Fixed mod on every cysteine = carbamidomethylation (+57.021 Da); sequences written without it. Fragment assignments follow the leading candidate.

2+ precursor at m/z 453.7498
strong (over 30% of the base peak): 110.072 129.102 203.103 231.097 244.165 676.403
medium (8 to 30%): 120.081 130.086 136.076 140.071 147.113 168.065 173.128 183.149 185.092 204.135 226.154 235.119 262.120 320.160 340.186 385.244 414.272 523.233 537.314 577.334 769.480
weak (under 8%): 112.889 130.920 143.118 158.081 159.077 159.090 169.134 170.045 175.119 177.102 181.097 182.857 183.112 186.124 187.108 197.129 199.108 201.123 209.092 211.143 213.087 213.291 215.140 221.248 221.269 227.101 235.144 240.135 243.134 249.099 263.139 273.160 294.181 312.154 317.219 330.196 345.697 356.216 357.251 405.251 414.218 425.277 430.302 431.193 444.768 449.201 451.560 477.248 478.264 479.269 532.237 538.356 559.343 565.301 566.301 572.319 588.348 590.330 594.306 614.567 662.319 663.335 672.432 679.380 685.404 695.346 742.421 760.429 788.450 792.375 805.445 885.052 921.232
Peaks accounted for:
147.113  y1 +K
244.165  y2 +P
357.251  y3 +I
414.272  y4 +G
577.334  y5 +Y
676.403  y6 +V
805.445  y7 +E
231.097  b2 +TE
663.335  b6
129.102  y1-H2O
130.086  y1-NH3
226.154  y2-H2O
330.196  y6-NH3²⁺
213.087  b2-H2O
312.154  b3-H2O
532.237  b5-H2O
203.103  a2
320.160  VYG internal
449.201  EVYG internal
136.076  imm. Y
Best match: TEVYGIPK
Confidence in the match: 99%
Modified residues: none; Elemental formula: C42H67N9O13; Precursor mass error: -0.9 ppm; Intensity explained: 47%; Neutral mass: 905.485 Da; Peptide ends: one end was not made by the enzyme; Order taken from the database: none

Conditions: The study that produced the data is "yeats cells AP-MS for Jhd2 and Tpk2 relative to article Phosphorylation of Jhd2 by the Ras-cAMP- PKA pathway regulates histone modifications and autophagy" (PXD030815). The sample was taken from Saccharomyces cerevisiae. Sample details: material: affinity-purified protein complexes from cell lysate; medium: YPD rich medium; time: grown to OD600 1.0; extract: anti-FLAG or IgG bead affinity purification, on-bead trypsin digest. Digestion enzyme: trypsin. Instrument: Q Exactive HF; fragmentation: HCD.